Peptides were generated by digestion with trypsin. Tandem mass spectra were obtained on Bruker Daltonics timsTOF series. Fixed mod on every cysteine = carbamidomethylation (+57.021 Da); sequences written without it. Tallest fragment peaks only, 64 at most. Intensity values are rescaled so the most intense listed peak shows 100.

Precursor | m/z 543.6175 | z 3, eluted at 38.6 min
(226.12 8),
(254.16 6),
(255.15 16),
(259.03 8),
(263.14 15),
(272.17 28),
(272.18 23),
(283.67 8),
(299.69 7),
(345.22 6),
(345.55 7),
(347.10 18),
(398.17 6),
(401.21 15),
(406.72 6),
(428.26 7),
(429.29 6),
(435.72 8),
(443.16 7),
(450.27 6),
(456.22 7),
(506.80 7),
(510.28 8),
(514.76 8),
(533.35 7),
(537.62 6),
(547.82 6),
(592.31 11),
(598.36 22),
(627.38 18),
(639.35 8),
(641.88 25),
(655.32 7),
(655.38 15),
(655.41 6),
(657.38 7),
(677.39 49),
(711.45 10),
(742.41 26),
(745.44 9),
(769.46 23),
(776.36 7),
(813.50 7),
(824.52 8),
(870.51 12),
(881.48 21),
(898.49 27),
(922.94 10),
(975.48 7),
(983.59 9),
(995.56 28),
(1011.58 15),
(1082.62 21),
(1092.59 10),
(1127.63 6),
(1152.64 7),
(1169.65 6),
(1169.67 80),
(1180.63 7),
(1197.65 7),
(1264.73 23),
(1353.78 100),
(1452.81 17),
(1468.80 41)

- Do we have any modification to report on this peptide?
  No modifications to list.

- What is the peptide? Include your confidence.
  CDALGTIRDIIEPR 0.99

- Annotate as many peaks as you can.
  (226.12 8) ?,
(254.16 6) ?,
(255.15 16) y2-NH3,
(259.03 8) ?,
(263.14 15) ?,
(272.17 28) y2,
(272.18 23) ?,
(283.67 8) ?,
(299.69 7) ?,
(345.22 6) ?,
(345.55 7) ?,
(347.10 18) b3,
(398.17 6) ?,
(401.21 15) y3,
(406.72 6) ?,
(428.26 7) int. GTIR,
(429.29 6) ?,
(435.72 8) ?,
(443.16 7) ?,
(450.27 6) ?,
(456.22 7) ?,
(506.80 7) ?,
(510.28 8) ?,
(514.76 8) ?,
(533.35 7) ?,
(537.62 6) parent-H2O+++,
(547.82 6) y9-H2O++,
(592.31 11) ?,
(598.36 22) ?,
(627.38 18) y5,
(639.35 8) ?,
(641.88 25) y11++,
(655.32 7) ?,
(655.38 15) ?,
(655.41 6) ?,
(657.38 7) ?,
(677.39 49) y12++,
(711.45 10) ?,
(742.41 26) y6,
(745.44 9) ?,
(769.46 23) ?,
(776.36 7) ?,
(813.50 7) ?,
(824.52 8) ?,
(870.51 12) ?,
(881.48 21) y7-NH3,
(898.49 27) ?,
(922.94 10) ?,
(975.48 7) ?,
(983.59 9) ?,
(995.56 28) ?,
(1011.58 15) y8,
(1082.62 21) ?,
(1092.59 10) ?,
(1127.63 6) ?,
(1152.64 7) y10-NH3,
(1169.65 6) ?,
(1169.67 80) y10,
(1180.63 7) ?,
(1197.65 7) ?,
(1264.73 23) y11-H2O,
(1353.78 100) y12,
(1452.81 17) ?,
(1468.80 41) y13

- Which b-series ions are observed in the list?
  b3.